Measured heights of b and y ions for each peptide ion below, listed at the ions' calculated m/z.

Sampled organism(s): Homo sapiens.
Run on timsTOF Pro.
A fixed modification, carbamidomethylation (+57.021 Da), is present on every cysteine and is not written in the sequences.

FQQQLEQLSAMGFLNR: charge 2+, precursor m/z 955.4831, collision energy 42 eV
276.134: 100 = b(2); 402.246: 64 = y(3); 404.193: 51 = b(3); 532.251: 77 = b(4)
549.314: 98 = y(4); 606.336: 67 = y(5); 645.336: 54 = b(5); 737.376: 79 = y(6)
774.378: 36 = b(6); 808.413: 76 = y(7); 895.445: 23 = y(8); 902.437: 32 = b(7)
1008.530: 98 = y(9); 1015.521: 79 = b(8); 1102.553: 68 = b(9); 1136.588: 68 = y(10)
1265.631: 22 = y(11); 1361.652: 19 = b(12); 1378.715: 63 = y(12)

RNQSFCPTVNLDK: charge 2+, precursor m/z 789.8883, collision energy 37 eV
489.267: 100 = y(4); 588.335: 55 = y(5); 633.310: 33 = b(5); 786.436: 30 = y(7)
793.341: 59 = b(6); 890.394: 50 = b(7); 946.466: 81 = y(8); 991.441: 30 = b(8)
1090.510: 99 = b(9); 1204.553: 41 = b(10); 1317.637: 35 = b(11)

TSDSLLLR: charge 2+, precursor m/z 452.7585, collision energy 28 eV
288.203: 75 = y(2); 304.114: 31 = b(3); 401.287: 47 = y(3); 514.371: 99 = y(4)
601.403: 100 = y(5); 716.430: 91 = y(6); 803.462: 73 = y(7)

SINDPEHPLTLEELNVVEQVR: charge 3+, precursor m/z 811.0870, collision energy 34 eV
274.187: 69 = y(2); 402.246: 76 = y(3); 430.193: 49 = b(4); 531.289: 54 = y(4)
630.357: 100 = y(5); 673.833: 55 = b(12)++; 729.425: 98 = y(6); 738.354: 53 = b(13)++
793.348: 58 = b(7); 819.957: 68 = y(14)++; 843.468: 29 = y(7); 851.918: 70 = b(15)++
888.486: 34 = y(15)++; 890.400: 16 = b(8); 901.452: 34 = b(16)++; 956.552: 28 = y(8)
1003.484: 33 = b(9); 1085.595: 36 = y(9); 1104.532: 45 = b(10); 1214.638: 28 = y(10)
1217.616: 28 = b(11); 1327.722: 32 = y(11); 1346.659: 45 = b(12); 1475.701: 46 = b(13)
1702.828: 39 = b(15)

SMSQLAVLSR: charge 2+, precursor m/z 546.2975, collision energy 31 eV
474.303: 49 = y(4); 545.341: 59 = y(5); 618.292: 95 = b(6); 658.425: 47 = y(6)
786.483: 37 = y(7); 873.515: 100 = y(8)

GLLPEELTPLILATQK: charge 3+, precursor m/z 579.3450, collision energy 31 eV
284.197: 4 = b(3); 376.219: 29 = y(3); 442.284: 100 = y(8)++; 447.256: 34 = y(4)
560.340: 56 = y(5); 639.335: 37 = b(6); 673.424: 59 = y(6); 726.919: 56 = y(13)++
752.419: 36 = b(7); 786.508: 13 = y(7); 853.467: 19 = b(8); 883.561: 40 = y(8)
950.519: 17 = b(9); 984.609: 21 = y(9); 1097.693: 22 = y(10); 1226.735: 16 = y(11)
1355.778: 17 = y(12)

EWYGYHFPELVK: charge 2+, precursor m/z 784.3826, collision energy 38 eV
316.129: 55 = b(2); 479.193: 80 = b(3); 585.361: 46 = y(5); 699.277: 84 = b(5)
732.429: 59 = y(6); 836.336: 78 = b(6); 869.488: 23 = y(7); 983.405: 62 = b(7)
1089.573: 100 = y(9); 1252.636: 46 = y(10); 1322.584: 66 = b(10)